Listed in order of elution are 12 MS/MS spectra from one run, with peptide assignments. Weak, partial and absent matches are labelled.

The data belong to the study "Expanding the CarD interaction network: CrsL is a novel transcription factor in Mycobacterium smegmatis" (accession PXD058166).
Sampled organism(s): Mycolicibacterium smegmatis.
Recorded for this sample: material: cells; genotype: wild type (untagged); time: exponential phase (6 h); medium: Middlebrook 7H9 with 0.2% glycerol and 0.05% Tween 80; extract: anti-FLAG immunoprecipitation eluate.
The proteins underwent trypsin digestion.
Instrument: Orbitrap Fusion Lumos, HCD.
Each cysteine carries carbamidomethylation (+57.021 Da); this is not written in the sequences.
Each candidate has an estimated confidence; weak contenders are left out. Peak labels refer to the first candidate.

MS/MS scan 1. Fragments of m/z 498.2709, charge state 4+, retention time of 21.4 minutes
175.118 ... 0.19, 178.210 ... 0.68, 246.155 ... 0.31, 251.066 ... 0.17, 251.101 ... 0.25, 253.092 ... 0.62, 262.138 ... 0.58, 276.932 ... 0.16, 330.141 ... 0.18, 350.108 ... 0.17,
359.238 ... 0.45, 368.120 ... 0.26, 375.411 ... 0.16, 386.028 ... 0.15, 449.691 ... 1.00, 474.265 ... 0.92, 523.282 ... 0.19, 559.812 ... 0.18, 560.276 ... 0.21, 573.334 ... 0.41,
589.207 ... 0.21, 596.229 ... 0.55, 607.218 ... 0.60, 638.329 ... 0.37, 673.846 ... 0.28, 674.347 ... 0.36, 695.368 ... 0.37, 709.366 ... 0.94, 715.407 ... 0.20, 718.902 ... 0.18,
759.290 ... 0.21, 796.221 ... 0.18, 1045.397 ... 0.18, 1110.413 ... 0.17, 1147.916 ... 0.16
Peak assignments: y1 +R (175.118), y2 +A (246.155), y3 +L (359.238), y4 +D (474.265), y5 +V (573.334), y7 +AA (715.407), b10^2 (523.282), b12^2 +TE (638.329), b13^2 +A (673.846), b14^2 +A (709.366), b13^2 13C (674.347)
Candidates, best first:
1. DGGVLRRPGHTEAAVDLAR [strong, 90%]
Elemental formula: C83H140N30O27 | From protein: Riboflavin biosynthesis protein RibBA (ribAB, I7GAE8) | Residues: 135-153

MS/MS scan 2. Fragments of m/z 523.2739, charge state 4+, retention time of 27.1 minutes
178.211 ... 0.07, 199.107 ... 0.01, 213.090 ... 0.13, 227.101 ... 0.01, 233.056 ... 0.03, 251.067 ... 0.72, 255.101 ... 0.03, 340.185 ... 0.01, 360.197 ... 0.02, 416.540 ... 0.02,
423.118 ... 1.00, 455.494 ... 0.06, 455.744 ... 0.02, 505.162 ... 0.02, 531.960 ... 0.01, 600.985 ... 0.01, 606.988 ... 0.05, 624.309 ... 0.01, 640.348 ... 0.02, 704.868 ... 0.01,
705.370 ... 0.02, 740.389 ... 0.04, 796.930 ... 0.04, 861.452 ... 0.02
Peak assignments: y3 +ANR (360.197), y12^2 (640.348), y13^2 +E (704.868), y14^2 +A (740.389), y15^2 +L (796.930), y16^2 +E (861.452), y17^3 +P (606.988), y17^4 (455.494), y17^4 13C (455.744), y13^2 13C (705.370)
Candidates, best first:
1. EAAPELAETARAHGNVLANR [strong, 90%]
Elemental formula: C87H144N30O30 | From protein: DoxX (MSMEI_3172, I7FDP6) | Residues: 261-280

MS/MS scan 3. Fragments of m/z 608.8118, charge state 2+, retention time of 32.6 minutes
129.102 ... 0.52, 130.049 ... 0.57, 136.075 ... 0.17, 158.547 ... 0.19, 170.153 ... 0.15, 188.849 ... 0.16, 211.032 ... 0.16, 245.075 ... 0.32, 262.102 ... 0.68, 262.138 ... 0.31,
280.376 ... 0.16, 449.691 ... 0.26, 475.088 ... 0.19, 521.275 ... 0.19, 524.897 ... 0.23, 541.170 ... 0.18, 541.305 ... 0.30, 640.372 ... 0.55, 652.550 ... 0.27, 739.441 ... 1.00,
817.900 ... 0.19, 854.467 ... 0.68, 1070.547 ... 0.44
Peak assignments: y2 +DQ (262.102), b5 (541.305), b6 +V (640.372), b7 +V (739.441), b8 +D (854.467), b10 +TD (1070.547), y1-NH3 (130.049), y2-NH3 (245.075)
Candidates, best first:
1. GIRVDVVDTDQ [very strong, 99%]
Elemental formula: C50H85N15O20 | From protein: RNA-binding protein KhpA (khpA, I7FJ98) | Residues: 70-80

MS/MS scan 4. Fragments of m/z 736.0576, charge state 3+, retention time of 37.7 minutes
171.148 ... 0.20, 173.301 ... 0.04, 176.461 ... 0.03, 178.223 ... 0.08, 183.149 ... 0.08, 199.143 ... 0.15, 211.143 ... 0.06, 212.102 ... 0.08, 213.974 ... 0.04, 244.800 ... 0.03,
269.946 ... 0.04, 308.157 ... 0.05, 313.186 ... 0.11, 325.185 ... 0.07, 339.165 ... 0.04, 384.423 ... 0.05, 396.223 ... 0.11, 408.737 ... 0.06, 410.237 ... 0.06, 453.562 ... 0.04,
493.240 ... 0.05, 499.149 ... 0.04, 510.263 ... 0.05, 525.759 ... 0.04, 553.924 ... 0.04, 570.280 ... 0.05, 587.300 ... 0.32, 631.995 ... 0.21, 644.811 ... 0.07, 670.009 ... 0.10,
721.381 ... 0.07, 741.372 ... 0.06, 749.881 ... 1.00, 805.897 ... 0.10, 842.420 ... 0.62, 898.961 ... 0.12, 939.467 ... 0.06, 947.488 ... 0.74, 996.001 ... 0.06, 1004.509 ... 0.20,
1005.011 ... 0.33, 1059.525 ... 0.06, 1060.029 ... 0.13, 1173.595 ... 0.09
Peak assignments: y7^2 (408.737), y11 (1173.595), y11^2 (587.300), y12^2 +D (644.811), y14^2 +PI (749.881), y16^2 +GQ (842.420), y17^2 +L (898.961), y18^2 +P (947.488), y18^3 (631.995), y19^2 +N (1004.509), y19^3 (670.009), b2 +VV (199.143), b3 +N (313.186), b4 +P (410.237), y14-NH3^2 (741.372), y19-NH3^2 (996.001), a2 (171.148), int. PL-CO (183.149), int. PL (211.143), int. NP (212.102), int. NPL (325.185), int. PLGQ (396.223), y19^2 13C (1005.011)
Candidates, best first:
1. VVNPLGQPIDGQGDIAAETRR [strong, 90%]
Elemental formula: C93H156N30O32 | From protein: ATP synthase subunit alpha (atpA, A0R202) | Residues: 110-130

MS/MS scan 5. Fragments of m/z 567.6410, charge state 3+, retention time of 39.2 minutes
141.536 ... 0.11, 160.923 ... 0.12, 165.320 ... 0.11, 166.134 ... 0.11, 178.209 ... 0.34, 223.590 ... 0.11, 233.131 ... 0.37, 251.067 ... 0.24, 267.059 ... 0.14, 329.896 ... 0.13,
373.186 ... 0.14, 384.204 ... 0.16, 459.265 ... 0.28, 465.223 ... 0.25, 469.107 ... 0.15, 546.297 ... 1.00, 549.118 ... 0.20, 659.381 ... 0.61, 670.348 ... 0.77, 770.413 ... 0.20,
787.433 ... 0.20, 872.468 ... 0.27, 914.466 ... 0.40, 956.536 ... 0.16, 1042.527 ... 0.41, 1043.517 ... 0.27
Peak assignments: y5 (459.265), y6 +S (546.297), y7 +I (659.381), y8 +Q (787.433), b6 (670.348), b7^2 +P (384.204), b8 +F (914.466), b9 +Q (1042.527), y8-NH3 (770.413), int. PFQ (373.186)
Candidates, best first:
1. AVDRDIPFQISAAAAR [strong, 90%]
Elemental formula: C74H121N23O23 | From protein: Integral membrane protein MviN, putative (MSMEG_6929, A0R7I5) | Residues: 934-949

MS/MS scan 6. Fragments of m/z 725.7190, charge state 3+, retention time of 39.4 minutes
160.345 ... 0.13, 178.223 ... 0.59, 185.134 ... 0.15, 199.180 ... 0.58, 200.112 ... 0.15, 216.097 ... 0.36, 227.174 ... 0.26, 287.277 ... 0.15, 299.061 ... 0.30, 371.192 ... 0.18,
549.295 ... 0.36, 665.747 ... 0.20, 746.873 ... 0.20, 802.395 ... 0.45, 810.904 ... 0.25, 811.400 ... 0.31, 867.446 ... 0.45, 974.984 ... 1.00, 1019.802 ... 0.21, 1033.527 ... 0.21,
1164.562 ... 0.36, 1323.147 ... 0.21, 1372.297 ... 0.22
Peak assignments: y5 (549.295), y9 (1033.527), y10 +M (1164.562), y14^2 (810.904), y15^2 +L (867.446), y17^2 +SQ (974.984), b2 +LL (227.174), y14-NH3^2 (802.395), a2 (199.180), int. SQ (216.097), int. QLE (371.192), y14^2 13C (811.400)
Candidates, best first:
1. LLSQLEQAKMQEQVSSSLR [strong, 90%]
Elemental formula: C91H159N27O32S | From protein: 35 kDa protein (MSMEG_2695, A0QVU2) | Residues: 154-172

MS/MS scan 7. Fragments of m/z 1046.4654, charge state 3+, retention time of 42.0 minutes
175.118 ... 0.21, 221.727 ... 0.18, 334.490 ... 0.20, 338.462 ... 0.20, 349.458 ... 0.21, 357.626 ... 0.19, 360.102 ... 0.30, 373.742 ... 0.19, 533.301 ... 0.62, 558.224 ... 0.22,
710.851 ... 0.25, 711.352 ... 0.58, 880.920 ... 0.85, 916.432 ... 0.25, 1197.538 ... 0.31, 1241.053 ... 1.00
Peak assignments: y1 +R (175.118), y5 (533.301), y13^2 (710.851), y17^2 (880.920), y18^2 +A (916.432), b3 +DED (360.102)
Candidates, best first:
1. DEDAAGVSDADPYAPGADTRADTLDDAVTSR [weak, 60%]

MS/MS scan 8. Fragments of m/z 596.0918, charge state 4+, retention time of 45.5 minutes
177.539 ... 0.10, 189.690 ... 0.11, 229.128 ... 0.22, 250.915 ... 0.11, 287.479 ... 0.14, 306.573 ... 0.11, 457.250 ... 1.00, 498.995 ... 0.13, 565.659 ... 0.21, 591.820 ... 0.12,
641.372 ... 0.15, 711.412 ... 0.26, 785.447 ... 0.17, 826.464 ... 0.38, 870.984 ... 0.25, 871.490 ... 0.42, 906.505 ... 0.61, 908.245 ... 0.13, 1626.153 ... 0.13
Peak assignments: y4 (457.250), y4^2 (229.128), y6 +AL (641.372), b14^2 (711.412), b17^2 +FTA (870.984), b18^2 +A (906.505), b16-H2O^2 (826.464), b17^2 13C (871.490)
Candidates, best first:
1. GTVRAPIVLRATEGFTAALPGQR [weak, 60%]

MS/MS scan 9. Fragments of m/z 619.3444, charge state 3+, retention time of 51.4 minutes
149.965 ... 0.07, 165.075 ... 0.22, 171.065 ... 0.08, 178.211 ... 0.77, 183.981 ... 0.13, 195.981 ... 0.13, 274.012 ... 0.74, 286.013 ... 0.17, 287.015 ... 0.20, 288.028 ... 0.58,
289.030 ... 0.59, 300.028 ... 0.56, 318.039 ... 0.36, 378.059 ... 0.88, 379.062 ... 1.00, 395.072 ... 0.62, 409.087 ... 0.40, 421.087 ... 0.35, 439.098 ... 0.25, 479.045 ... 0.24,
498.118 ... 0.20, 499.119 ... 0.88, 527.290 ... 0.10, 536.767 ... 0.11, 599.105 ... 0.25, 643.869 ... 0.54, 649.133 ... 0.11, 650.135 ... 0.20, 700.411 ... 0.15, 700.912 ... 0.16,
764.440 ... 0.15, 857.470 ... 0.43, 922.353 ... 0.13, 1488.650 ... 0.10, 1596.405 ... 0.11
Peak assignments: y5 (527.290), y11^2 (643.869), y12^2 +I (700.411), y13^2 +Q (764.440), y15^2 +GE (857.470), y12^2 13C (700.912)
Candidates, best first:
1. AAGEQIPFIRFVPRTPG [strong, 90%]
Elemental formula: C86H134N24O22 | From protein: Deazaflavin-dependent nitroreductase family protein (MSMEI_1937, I7FI08) | Residues: 146-162

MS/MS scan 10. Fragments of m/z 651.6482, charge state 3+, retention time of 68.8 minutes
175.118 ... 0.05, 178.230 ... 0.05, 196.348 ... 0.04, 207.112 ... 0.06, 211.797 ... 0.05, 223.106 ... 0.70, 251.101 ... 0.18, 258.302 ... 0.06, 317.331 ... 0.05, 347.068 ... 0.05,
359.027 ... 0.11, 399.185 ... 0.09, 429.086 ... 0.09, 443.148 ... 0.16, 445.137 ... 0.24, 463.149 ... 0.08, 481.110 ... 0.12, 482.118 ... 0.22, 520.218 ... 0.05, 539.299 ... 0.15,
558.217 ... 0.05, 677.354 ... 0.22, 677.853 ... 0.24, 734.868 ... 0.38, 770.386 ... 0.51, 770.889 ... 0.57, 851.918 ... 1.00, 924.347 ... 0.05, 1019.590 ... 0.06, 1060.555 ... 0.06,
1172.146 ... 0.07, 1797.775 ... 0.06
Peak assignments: y1 +R (175.118), y9^2 (539.299), y11^2 +FE (677.354), y12^2 +D (734.868), y13^2 +A (770.386), y14^2 +Y (851.918), b2 +SY (251.101), a2 (223.106), y11^2 13C (677.853), y13^2 13C (770.889)
Candidates, best first:
1. SYYADFEGVMAFLQRR [strong, 90%]
Elemental formula: C89H129N23O25S | From protein: UvrABC system protein A (uvrA, A0QYW4) | Residues: 375-390

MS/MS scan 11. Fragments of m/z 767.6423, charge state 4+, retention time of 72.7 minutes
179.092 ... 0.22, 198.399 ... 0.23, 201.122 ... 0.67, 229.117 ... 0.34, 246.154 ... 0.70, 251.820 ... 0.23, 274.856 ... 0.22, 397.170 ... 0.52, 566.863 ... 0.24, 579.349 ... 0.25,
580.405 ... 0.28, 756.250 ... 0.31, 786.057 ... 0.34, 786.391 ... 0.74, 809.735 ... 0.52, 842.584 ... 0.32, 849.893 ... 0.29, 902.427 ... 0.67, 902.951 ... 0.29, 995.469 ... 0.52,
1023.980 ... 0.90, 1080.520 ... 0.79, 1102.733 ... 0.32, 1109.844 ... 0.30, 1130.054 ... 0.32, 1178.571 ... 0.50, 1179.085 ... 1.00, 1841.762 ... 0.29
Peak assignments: y2 +AR (246.154), y15^2 (902.427), y16^2 +W (995.469), y17^2 +G (1023.980), y18^2 +L (1080.520), y19^2 +V (1130.054), y20^2 +P (1178.571), y20^3 (786.057), y21^3 +A (809.735), b2 +EV (229.117), b4-H2O (397.170), a2 (201.122), y20^3 13C (786.391)
Candidates, best first:
1. EVADLIAPVLGWSQTDIAREIEHYDAR [strong, 90%]
Elemental formula: C136H211N37O44

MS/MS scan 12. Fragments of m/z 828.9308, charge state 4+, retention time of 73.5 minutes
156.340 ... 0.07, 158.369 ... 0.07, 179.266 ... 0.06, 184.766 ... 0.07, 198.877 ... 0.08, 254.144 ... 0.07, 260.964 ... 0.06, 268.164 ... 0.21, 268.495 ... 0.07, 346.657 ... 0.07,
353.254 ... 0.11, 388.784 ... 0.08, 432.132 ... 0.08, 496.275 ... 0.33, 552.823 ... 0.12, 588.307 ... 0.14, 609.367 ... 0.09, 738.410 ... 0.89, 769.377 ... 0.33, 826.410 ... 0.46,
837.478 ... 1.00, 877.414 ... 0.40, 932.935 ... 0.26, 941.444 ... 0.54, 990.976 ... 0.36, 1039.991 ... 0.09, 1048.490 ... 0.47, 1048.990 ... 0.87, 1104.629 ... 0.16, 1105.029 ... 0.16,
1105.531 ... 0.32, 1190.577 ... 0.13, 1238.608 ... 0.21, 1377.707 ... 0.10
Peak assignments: y12^2 (769.377), y14^2 +TD (877.414), y15^2 +Q (941.444), y16^2 +V (990.976), y17^2 +D (1048.490), y18^2 +L (1105.029), y21^2 +PGL (1238.608), b5 (609.367), b6 +E (738.410), b7 +V (837.478), b9^2 +PG (496.275), b10 +L (1104.629), b10^2 (552.823), y15-NH3^2 (932.935), int. PGL (268.164), y17^2 13C (1048.990), y18^2 13C (1105.531)
Candidates, best first:
1. LREPLEVPGLLDVQTDSFEWLVGSDRWR [strong, 90%]
Elemental formula: C150H230N40O45 | From protein: DNA-directed RNA polymerase subunit beta (rpoB, P60281) | Residues: 35-62